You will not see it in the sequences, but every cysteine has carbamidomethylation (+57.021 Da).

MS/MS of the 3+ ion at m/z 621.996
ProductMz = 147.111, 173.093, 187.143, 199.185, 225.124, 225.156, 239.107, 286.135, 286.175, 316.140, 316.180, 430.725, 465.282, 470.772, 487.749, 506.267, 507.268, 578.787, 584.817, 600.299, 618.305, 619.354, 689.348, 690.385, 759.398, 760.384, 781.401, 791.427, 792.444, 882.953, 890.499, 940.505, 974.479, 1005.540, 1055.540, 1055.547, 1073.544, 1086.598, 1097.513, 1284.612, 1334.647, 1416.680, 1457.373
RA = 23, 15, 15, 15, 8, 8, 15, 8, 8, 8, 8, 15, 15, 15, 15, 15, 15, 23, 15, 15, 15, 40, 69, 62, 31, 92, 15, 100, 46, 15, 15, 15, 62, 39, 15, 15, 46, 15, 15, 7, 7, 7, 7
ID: KATESTAAVDVTALEMVK
Reliability: 0.99
Not ruled out: none close
Theoretical neutral mass: 1862.9659 Da
Share of listed intensity explained: 67%
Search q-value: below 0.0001
Ions assigned: 147.111 = y1; 506.267 = y4; 619.354 = y5; 690.385 = y6; 791.427 = y7; 890.499 = y8; 1005.540 = y9; 618.305 = b6; 689.348 = b7; 760.384 = b8; 974.479 = b10; 487.749 = b10 2+; 1073.544 = b11; 1086.598 = y10-H2O; 600.299 = b6-H2O; 1055.540 = b11-H2O; 578.787 = b12-H2O 2+; 173.093 = internal-AT; 286.175 = internal-TAL

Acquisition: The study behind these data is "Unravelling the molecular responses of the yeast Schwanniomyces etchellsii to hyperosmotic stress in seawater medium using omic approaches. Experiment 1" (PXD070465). Sample conditions: organism: Schwanniomyces etchellsii; strain: CECT 11406; material: yeast cells. Enzyme used for proteolysis: trypsin. The instrument in this experiment was TripleTOF 6600+.